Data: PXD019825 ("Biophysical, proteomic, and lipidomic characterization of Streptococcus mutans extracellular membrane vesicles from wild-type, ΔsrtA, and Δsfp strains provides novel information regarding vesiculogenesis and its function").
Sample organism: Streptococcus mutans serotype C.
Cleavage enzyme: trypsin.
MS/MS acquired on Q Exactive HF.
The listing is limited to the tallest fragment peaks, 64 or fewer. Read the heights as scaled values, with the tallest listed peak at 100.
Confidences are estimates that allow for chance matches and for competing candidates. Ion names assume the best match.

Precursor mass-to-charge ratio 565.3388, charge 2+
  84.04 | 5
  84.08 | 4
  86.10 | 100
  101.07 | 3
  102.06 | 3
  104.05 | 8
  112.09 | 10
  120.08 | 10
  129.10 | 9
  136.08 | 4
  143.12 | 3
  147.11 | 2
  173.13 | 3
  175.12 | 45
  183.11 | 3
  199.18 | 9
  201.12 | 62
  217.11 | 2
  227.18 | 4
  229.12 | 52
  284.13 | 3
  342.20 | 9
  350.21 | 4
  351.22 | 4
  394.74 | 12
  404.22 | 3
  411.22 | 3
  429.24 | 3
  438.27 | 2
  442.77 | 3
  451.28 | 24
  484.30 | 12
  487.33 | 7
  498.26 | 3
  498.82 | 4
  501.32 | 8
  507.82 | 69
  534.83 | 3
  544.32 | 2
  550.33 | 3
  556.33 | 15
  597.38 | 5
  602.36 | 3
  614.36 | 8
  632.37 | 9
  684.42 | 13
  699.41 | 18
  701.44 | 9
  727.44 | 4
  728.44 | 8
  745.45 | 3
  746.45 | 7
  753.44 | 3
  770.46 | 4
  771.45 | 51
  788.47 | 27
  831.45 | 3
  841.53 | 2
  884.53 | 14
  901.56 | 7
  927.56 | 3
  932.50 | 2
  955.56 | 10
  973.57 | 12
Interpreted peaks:
86.10 L/I immonium
507.82 y9++
201.12 a2
229.12 b2
771.45 y7-NH3
175.12 y1
788.47 y7
451.28 y8++
556.33 p-H2O++
884.53 y8-NH3
684.42 y6-NH3
394.74 y7++
484.30 y4-NH3
955.56 b9
112.09 R-NH3 immonium
199.18 int. LI-CO
701.44 y6
342.20 b3
501.32 y4
901.56 y8
597.38 y5-NH3
770.46 y7-H2O
227.18 int. LI
498.82 y9-H2O++
351.22 y6++
429.24 b4
411.22 b4-H2O
927.56 a9
498.26 b5-H2O
442.77 y8-NH3++
Best match: DLISSLGLRR
Confidence: near certain, 99%
Competing matches: -
Modifications: none | Elemental formula: C48H88N16O15 | Theoretical neutral mass: 1128.6615 Da | Mass error: +1.4 ppm | Matched intensity: 78% | Backbone bonds with an ion: 6 of 9 | Neutral mass: 1128.663 Da | Order not fixed by the main ion series: S5-L6, G7-R9